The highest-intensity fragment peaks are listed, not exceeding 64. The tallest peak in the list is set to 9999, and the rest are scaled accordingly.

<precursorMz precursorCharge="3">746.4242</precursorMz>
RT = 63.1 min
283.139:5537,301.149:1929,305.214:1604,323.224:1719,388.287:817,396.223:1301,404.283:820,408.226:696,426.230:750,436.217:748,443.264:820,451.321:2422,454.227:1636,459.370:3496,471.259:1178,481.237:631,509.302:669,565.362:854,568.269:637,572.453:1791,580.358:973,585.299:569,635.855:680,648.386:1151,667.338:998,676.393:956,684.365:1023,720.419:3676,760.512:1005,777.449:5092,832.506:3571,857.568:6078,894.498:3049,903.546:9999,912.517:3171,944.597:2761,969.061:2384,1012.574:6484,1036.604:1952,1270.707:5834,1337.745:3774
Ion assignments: y1 at 451.321; y2 at 580.358; y6 at 1036.604; y8 at 1270.707; y8^2+ at 635.855; y11^2+ at 777.449; y14^2+ at 912.517; y15^2+ at 969.061; y16^2+ at 1012.574; b3 at 301.149; b5 at 471.259; b6 at 585.299; b7 at 684.365; y9-H2O^2+ at 676.393; b3-H2O at 283.139; b4-H2O at 396.223; b5-NH3 at 454.227; b6-NH3 at 568.269; b7-NH3 at 667.338; cleaved tag at 305.214
Best match: NVSLGNVLAVAYATQREK(tmtpro)
Reliability: confident
Also possible: none
Mods: a TMTpro tag on K18; Molecular formula: C92[13C]7H166N26[15N]2O30; Calculated monoisotopic mass: 2236.2500 Da; Matched intensity: 49%; Cleavages seen: 10 of 17; Protein match: Dipeptidyl peptidase 3 (DPP3, Q9NY33); Measured neutral mass: 2236.251 Da

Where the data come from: Sample from Homo sapiens. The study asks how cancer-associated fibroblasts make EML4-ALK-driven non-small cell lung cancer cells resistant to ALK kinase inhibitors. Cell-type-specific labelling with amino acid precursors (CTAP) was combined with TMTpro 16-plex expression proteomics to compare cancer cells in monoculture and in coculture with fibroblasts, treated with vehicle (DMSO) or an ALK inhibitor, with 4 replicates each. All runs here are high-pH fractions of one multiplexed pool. The protease used was trypsin. Instrument = Q Exactive.